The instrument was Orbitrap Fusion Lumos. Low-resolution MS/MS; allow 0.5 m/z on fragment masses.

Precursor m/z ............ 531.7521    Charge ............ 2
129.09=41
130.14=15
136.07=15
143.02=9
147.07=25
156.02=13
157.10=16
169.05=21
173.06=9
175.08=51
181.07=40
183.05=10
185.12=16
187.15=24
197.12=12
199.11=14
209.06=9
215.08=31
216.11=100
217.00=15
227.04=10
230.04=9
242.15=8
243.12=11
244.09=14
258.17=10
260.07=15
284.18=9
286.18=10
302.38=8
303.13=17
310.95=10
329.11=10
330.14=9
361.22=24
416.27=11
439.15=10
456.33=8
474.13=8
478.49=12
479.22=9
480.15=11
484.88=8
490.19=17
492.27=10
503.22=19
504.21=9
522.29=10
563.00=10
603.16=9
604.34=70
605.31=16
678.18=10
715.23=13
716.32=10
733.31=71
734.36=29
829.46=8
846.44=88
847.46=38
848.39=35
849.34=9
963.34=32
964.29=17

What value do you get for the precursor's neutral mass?
Subtract 1.00728 from the m/z and multiply the result by 2: 1061.490 Da.

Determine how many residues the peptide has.
Residues: 9.

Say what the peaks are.
147.07 [y1], 260.07 [y2], 361.22 [y3], 490.19 [y4], 733.31 [y6], 848.39 [y7], 963.34 [y8], 215.08 [b2], 129.09 [y1-H2O], 242.15 [y2-H2O], 243.12 [y2-NH3], 197.12 [b2-H2O], 187.15 [a2], 734.36 [y6 iso1], 849.34 [y7 iso1], 964.29 [y8 iso1]

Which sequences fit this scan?
VDDNEETIK (confidence 85%); else ESLQDETAK[+42.0106] (confidence 5%)

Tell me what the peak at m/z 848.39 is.
m/z 848.39 represents y7, namely the last 7 residues (DNEETIK), charge 1+.

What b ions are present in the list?
b2.